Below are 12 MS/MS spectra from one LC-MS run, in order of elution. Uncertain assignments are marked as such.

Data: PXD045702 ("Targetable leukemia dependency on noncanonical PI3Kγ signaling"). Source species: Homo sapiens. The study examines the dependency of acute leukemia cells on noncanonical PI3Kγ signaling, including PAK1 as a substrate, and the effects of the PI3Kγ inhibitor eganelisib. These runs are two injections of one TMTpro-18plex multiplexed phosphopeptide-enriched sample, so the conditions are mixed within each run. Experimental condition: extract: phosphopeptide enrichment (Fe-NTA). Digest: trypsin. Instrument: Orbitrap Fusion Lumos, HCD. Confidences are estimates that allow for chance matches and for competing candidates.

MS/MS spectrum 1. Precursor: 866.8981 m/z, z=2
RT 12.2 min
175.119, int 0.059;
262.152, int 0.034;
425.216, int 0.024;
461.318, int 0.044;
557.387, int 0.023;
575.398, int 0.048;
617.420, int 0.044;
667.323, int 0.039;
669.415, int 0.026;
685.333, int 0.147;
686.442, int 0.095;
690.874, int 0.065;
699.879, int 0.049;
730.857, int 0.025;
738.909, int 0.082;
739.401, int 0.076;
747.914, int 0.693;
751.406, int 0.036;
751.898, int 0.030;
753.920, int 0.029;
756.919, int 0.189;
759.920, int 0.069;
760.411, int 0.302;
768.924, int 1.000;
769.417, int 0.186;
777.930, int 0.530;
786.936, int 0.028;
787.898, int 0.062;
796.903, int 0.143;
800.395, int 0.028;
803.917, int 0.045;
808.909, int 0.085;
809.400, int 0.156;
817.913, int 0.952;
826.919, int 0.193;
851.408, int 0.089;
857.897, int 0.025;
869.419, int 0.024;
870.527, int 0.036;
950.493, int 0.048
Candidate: [+304.2071]-RRS[+79.9663]PS[+79.9663]PYYSR (99%)
Elemental formula: C63[13C]7H112N20[15N]2O25P2
Peak annotations:
817.91 → parent-H3PO4^2+
685.33 → y5
686.44 → b3-H3PO4
851.41 → y7-H3PO4
175.12 → y1
950.49 → b5-H3PO4
617.42 → b2
461.32 → b1
667.32 → y5-H2O
262.15 → y2
730.86 → b9-H3PO4^2+
857.90 → parent-H2O^2+
425.22 → y3

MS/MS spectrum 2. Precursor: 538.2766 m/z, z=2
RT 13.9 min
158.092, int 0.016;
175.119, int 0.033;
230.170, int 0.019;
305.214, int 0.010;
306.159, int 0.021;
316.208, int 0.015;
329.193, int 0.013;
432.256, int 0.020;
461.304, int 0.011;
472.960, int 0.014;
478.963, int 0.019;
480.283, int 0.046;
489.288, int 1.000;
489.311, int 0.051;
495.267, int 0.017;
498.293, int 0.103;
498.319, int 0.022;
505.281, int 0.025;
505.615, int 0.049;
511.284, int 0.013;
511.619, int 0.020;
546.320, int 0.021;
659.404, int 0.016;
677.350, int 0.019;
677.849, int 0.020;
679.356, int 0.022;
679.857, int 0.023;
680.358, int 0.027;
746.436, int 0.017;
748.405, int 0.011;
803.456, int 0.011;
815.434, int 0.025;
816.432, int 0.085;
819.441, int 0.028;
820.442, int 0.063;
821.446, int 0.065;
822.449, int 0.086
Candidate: [+304.2071]-TAS[+79.9663]LSGR (55%); alternatively [+304.2071]-T[+79.9663]ASLSGR (40%)
The fragments leave the site open.
Taxon: Homo sapiens
Peak annotations, taking the likeliest candidate:
489.29 → parent-H3PO4^2+
175.12 → y1
546.32 → b3-H3PO4
432.26 → y4
746.44 → b5-H3PO4
158.09 → y1-NH3
659.40 → b4-H3PO4
803.46 → b6-H3PO4
305.21 → whole tag

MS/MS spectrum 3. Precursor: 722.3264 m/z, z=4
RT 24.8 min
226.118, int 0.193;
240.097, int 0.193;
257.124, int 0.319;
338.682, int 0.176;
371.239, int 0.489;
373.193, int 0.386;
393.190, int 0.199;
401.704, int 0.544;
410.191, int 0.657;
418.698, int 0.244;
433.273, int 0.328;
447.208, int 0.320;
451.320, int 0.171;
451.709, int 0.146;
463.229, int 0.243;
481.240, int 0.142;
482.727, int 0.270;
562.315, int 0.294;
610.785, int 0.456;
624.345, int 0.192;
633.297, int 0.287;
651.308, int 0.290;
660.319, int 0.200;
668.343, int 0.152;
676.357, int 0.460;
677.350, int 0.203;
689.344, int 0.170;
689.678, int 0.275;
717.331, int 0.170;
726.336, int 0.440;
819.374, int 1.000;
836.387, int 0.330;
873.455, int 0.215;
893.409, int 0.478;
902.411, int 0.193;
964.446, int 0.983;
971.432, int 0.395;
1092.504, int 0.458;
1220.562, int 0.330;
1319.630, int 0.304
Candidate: [+304.2071]-QENC[+57.0215]GAQQVPAGPGTST[+79.9663]PPSS[+79.9663]PVR (85%); alternatively [+304.2071]-QENC[+57.0215]GAQQVPAGPGTST[+79.9663]PPS[+79.9663]SPVR (10%)
The fragments leave the site open.
Elemental formula: C107[13C]7H187N33[15N]2O46P2S
Taxon: Homo sapiens
Peak annotations, taking the likeliest candidate:
819.37 → y7
964.45 → b6
410.19 → y7^2+
371.24 → y3
893.41 → b5
676.36 → b3
1092.50 → b7
836.39 → b4
1220.56 → b8
433.27 → b1
257.12 → internal QQ
1319.63 → b9
562.32 → b2
902.41 → y8-H3PO4
226.12 → internal PAG
624.35 → y6-H3PO4
451.71 → y8-H3PO4^2+
481.24 → internal PAGPGT

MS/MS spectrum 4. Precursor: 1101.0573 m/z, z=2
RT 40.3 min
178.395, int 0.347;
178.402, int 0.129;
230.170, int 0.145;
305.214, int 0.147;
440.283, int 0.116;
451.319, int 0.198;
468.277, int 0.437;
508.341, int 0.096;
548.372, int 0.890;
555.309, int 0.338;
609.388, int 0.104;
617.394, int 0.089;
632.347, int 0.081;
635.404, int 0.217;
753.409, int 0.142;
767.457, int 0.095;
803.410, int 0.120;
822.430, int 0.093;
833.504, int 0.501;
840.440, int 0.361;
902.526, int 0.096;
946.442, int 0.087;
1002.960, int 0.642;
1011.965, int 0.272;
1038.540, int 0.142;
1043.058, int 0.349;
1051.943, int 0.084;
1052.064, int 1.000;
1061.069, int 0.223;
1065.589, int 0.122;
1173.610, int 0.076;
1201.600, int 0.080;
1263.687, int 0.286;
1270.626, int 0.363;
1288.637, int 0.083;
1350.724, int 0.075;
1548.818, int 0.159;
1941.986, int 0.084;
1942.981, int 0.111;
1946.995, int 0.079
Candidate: [+304.2071]-YSPTSPTYS[+79.9663]PTSPK[+304.2071] (98%)
Elemental formula: C84[13C]14H152N17[15N]4O33P
Taxon: Homo sapiens
Peak annotations:
1052.06 → parent-H3PO4^2+
548.37 → y2
833.50 → y5
468.28 → b1
1270.63 → b9-H3PO4
840.44 → b5
555.31 → b2
1263.69 → y9-H3PO4
635.40 → y3
451.32 → y1
1548.82 → y12-H3PO4
305.21 → whole tag
1038.54 → b7
753.41 → b4
1065.59 → y7-H3PO4
440.28 → a1
902.53 → y6-H3PO4
822.43 → b5-H2O
617.39 → y3-H2O
632.35 → y9-H3PO4^2+
1201.60 → b8
1173.61 → a8
1350.72 → y10-H3PO4

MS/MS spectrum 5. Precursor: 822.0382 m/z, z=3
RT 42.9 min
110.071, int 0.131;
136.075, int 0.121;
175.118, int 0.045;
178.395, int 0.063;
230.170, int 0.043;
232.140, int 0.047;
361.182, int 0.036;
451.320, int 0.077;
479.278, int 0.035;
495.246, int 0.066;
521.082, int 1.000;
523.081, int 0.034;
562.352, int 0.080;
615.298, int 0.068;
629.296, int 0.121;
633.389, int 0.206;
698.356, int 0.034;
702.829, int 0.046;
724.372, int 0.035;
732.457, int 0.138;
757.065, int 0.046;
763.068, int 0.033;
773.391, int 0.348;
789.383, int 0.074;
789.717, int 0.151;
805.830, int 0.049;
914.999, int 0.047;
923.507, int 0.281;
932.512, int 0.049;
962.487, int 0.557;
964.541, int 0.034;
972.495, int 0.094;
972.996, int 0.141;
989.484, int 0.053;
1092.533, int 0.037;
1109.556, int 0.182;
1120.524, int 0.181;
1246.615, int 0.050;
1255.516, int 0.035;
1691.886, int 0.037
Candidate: [+304.2071]-SSPS[+79.9663]TENMHFPSSISSQTR (50%); alternatively [+304.2071]-SSPST[+79.9663]ENMHFPSSISSQTR (25%); alternatively [+304.2071]-SS[+79.9663]PSTENMHFPSSISSQTR (5%)
The fragments leave the site open.
Taxon: Homo sapiens
Peak annotations, taking the likeliest candidate:
962.49 → y9
1109.56 → y10
1120.52 → b8-H3PO4
789.72 → parent-H3PO4^3+ 13C
110.07 → imm. H
629.30 → b9-H3PO4^2+
789.38 → parent-H3PO4^3+
615.30 → y11-NH3^2+
989.48 → b7-H3PO4
1246.62 → y11
702.83 → b10-H3PO4^2+
175.12 → y1
1092.53 → y10-NH3
479.28 → b2

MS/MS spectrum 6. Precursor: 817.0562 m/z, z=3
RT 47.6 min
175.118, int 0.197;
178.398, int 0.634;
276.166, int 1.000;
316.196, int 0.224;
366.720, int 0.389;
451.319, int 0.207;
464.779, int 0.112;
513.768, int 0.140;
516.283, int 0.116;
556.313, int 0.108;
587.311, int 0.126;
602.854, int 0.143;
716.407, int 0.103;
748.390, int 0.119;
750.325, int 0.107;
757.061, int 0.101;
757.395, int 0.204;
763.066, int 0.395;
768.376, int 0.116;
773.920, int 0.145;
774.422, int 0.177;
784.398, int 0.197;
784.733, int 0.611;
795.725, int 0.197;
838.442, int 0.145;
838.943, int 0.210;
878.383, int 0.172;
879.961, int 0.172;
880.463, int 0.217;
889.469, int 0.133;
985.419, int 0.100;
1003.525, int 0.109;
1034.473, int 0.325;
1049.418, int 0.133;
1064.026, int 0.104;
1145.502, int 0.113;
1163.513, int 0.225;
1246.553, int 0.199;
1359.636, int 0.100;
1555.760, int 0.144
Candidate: [+304.2071]-RTS[+79.9663]TPVIM[+15.9949]EGVQEETDTR (70%); alternatively [+304.2071]-RTST[+79.9663]PVIM[+15.9949]EGVQEETDTR (20%); alternatively [+304.2071]-RT[+79.9663]STPVIM[+15.9949]EGVQEETDTR (10%)
The fragments leave the site open.
Taxon: Homo sapiens
Peak annotations, taking the likeliest candidate:
276.17 → y2
366.72 → b4-H3PO4^2+
1034.47 → y9
1163.51 → y10
316.20 → b3-H3PO4^2+
1246.55 → y11-CH4SO
795.73 → parent-CH4SO^3+
784.40 → parent-H3PO4^3+
175.12 → y1
878.38 → y7
1555.76 → y14-CH4SO
513.77 → b6^2+
1145.50 → y10-H2O
464.78 → b6-H3PO4^2+
750.33 → y6
1359.64 → y12-CH4SO

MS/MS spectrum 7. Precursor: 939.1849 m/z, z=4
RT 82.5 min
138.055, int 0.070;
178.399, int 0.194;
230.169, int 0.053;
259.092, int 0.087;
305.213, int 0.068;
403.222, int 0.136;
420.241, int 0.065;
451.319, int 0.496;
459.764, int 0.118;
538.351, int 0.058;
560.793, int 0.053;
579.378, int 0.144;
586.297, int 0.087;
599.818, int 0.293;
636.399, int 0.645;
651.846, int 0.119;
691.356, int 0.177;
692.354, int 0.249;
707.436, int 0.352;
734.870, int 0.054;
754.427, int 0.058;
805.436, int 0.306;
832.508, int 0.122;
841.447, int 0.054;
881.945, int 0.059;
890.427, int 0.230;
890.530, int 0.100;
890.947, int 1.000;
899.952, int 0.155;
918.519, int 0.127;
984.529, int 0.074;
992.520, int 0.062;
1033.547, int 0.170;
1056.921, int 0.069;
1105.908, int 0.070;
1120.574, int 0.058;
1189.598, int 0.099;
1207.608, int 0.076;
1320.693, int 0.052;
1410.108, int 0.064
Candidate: [+304.2071]-DSQGLLDSSLM[+15.9949]AS[+79.9663]GTASRS[+79.9663]EDEESLAGQK[+304.2071] (10%); alternatively [+304.2071]-DSQGLLDSSLM[+15.9949]AS[+79.9663]GTAS[+79.9663]RSEDEESLAGQK[+304.2071] (10%); alternatively [+304.2071]-DSQGLLDSSLM[+15.9949]AS[+79.9663]GTASRSEDEES[+79.9663]LAGQK[+304.2071] (10%); alternatively [+304.2071]-DSQGLLDSSLM[+15.9949]ASGTAS[+79.9663]RS[+79.9663]EDEESLAGQK[+304.2071] (10%)
The fragments leave the site open.
Peak annotations, taking the likeliest candidate:
636.40 → y3
451.32 → y1
707.44 → y4
805.44 → b5
692.35 → b4
1033.55 → b7
579.38 → y2
918.52 → b6
890.53 → y6-NH3
1189.60 → b9-H2O
259.09 → internal EE
1207.61 → b9
305.21 → whole tag
420.24 → b1
1120.57 → b8
1320.69 → b10

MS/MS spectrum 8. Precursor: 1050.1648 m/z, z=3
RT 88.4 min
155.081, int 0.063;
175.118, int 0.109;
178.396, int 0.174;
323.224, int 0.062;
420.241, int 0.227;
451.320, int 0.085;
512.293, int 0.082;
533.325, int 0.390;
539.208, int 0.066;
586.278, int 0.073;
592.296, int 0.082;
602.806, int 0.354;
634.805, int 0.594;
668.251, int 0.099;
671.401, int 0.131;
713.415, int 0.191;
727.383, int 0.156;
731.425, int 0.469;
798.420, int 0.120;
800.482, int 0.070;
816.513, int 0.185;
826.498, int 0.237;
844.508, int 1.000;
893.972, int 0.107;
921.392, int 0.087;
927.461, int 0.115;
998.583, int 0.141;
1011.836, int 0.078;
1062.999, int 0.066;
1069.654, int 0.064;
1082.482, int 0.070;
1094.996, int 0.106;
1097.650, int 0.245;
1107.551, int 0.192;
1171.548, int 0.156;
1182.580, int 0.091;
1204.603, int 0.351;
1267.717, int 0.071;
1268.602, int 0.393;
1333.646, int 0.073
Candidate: [+304.2071]-DLPTIPGVTS[+79.9663]PSSDEPPM[+15.9949]EASQSHLR (60%); alternatively [+304.2071]-DLPTIPGVTSPSS[+79.9663]DEPPM[+15.9949]EASQSHLR (15%); alternatively [+304.2071]-DLPTIPGVTSPS[+79.9663]SDEPPM[+15.9949]EASQSHLR (15%); alternatively [+304.2071]-DLPTIPGVT[+79.9663]SPSSDEPPM[+15.9949]EASQSHLR (5%)
The fragments leave the site open.
Taxon: Homo sapiens
Peak annotations, taking the likeliest candidate:
844.51 → b5
634.81 → y11^2+
731.43 → b4
1268.60 → y11
533.33 → b2
602.81 → y11-CH4SO^2+
1204.60 → y11-CH4SO
1097.65 → b8
826.50 → b5-H2O
420.24 → b1
1107.55 → y10-CH4SO
713.42 → b4-H2O
816.51 → a5
727.38 → y6
1171.55 → y10
998.58 → b7
798.42 → y7
927.46 → y8
175.12 → y1
512.29 → y4
586.28 → y10^2+
1333.65 → y12-CH4SO
1267.72 → b10-H3PO4
1069.65 → a8
155.08 → internal PG

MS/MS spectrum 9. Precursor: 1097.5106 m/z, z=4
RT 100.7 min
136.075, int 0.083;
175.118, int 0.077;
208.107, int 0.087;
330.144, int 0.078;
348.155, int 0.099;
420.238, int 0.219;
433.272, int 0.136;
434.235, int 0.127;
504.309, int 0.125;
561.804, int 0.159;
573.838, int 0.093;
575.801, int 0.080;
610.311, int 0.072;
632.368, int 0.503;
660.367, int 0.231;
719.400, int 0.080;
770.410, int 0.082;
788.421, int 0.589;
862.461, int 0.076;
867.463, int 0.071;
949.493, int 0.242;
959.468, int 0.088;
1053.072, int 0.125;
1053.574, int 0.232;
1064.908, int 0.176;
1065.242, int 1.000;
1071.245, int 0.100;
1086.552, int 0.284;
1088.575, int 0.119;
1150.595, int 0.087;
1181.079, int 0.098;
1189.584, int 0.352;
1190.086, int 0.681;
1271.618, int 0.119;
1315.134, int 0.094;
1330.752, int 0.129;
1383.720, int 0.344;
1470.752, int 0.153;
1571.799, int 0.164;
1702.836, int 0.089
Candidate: [+304.2071]-QAQSS[+79.9663]PPWSYDQSYPSYLSQMTSPSIHSTTPLSSTR (85%)
Elemental formula: C182[13C]7H286N47[15N]2O67PS
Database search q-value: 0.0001
Taxon: Homo sapiens
Peak annotations:
1190.09 → y22^2+ 13C
788.42 → b5-H3PO4
632.37 → b3
1189.58 → y22^2+
1383.72 → y13
1086.55 → y10
949.49 → y9
660.37 → y6
1571.80 → y15
1470.75 → y14
433.27 → b1
504.31 → b2
348.16 → internal SYP
1181.08 → y22-NH3^2+
1702.84 → y16
959.47 → y18^2+
136.08 → imm. Y
719.40 → b4
330.14 → internal SYP-H2O
175.12 → y1
862.46 → y8

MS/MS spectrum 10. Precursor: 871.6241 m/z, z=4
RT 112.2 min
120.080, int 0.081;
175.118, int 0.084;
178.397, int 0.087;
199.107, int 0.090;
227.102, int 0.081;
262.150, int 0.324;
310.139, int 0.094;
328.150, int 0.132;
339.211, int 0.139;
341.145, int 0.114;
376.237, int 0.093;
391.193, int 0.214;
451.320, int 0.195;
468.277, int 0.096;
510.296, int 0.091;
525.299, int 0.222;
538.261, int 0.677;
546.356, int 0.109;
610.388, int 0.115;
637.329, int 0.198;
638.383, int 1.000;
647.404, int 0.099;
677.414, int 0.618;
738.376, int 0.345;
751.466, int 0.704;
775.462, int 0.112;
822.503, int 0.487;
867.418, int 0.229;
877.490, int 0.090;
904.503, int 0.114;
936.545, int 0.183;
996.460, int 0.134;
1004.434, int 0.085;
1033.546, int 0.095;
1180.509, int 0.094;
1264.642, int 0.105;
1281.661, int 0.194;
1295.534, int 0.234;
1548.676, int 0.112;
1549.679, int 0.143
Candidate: [+304.2071]-YGLLANTEDPTEMAS[+79.9663]LDS[+79.9663]DEETVFESR (65%); alternatively [+304.2071]-YGLLANTEDPT[+79.9663]EMASLDS[+79.9663]DEETVFESR (30%)
The fragments leave the site open.
Taxon: Homo sapiens
Peak annotations, taking the likeliest candidate:
638.38 → b3
751.47 → b4
538.26 → y4
822.50 → b5
738.38 → y6
262.15 → y2
1295.53 → y11-H3PO4
867.42 → y7
525.30 → b2
391.19 → y3
637.33 → y5
1281.66 → b9
936.55 → b6
996.46 → y8
328.15 → internal PTE
610.39 → a3
1264.64 → b9-NH3
468.28 → b1
310.14 → internal PTE-H2O
1180.51 → y10-H3PO4
199.11 → internal PT
175.12 → y1
120.08 → imm. F

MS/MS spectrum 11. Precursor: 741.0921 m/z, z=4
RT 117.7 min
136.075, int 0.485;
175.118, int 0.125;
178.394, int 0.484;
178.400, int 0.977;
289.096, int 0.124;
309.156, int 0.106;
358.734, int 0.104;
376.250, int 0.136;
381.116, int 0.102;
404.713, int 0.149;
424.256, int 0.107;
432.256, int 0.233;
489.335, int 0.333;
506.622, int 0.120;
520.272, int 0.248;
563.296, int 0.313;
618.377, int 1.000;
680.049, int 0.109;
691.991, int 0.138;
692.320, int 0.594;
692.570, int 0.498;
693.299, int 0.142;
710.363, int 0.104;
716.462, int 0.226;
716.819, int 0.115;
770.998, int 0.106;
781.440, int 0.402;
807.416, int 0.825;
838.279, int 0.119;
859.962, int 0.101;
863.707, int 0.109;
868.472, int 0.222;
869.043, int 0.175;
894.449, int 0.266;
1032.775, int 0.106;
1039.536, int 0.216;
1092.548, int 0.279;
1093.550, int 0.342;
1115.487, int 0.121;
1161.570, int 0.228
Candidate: [+304.2071]-ALEYSNGIFDC[+57.0215]QS[+79.9663]PTSPFMGSLR (98%)
Elemental formula: C120[13C]7H195N30[15N]2O43PS2
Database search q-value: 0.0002
Taxon: Homo sapiens
Peak annotations:
618.38 → b3
807.42 → y7
136.08 → imm. Y
781.44 → b4
1093.55 → y10 13C
489.34 → b2
563.30 → y5
1092.55 → y10
894.45 → y8
432.26 → y4
1161.57 → y11-H3PO4
868.47 → b5
1039.54 → b7
376.25 → b1
175.12 → y1
289.10 → internal C[+57.0215]Q
710.36 → y6

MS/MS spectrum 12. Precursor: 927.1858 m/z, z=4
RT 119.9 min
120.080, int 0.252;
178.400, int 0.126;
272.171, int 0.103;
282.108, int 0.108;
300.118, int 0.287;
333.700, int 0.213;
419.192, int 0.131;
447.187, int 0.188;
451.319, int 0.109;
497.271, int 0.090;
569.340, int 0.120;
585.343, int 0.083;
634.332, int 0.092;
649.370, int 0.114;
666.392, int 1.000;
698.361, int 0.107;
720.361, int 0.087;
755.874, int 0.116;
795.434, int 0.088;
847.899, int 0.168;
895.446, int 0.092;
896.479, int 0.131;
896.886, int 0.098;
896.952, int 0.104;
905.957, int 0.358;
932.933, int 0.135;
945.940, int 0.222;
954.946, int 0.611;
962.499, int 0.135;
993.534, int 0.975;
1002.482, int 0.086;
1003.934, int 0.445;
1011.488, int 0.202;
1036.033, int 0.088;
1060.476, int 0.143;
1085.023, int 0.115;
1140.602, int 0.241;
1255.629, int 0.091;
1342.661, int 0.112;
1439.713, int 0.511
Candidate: [+304.2071]-K[+304.2071]TS[+79.9663]FDQDS[+79.9663]DVDIFPSDFPTEPPSLPR (70%); alternatively [+304.2071]-K[+304.2071]T[+79.9663]SFDQDS[+79.9663]DVDIFPSDFPTEPPSLPR (25%)
The fragments leave the site open.
Taxon: Homo sapiens
Peak annotations, taking the likeliest candidate:
666.39 → y6
993.53 → y9
954.95 → b11-H3PO4^2+
1439.71 → y13
1003.93 → b11^2+
300.12 → internal PSD
120.08 → imm. F
1140.60 → y10
333.70 → y6^2+
1011.49 → b12-H3PO4^2+
447.19 → internal FPSD
847.90 → b9-H3PO4^2+
1060.48 → b12^2+
896.48 → y8
569.34 → y5
755.87 → b7^2+
1085.02 → b13-H3PO4^2+
649.37 → y6-NH3
1342.66 → y12
282.11 → internal PSD-H2O
698.36 → b6^2+
272.17 → y2
896.89 → b9^2+
634.33 → b5^2+
1255.63 → y11
497.27 → y9^2+
795.43 → y7
720.36 → y13^2+
585.34 → b5-H3PO4^2+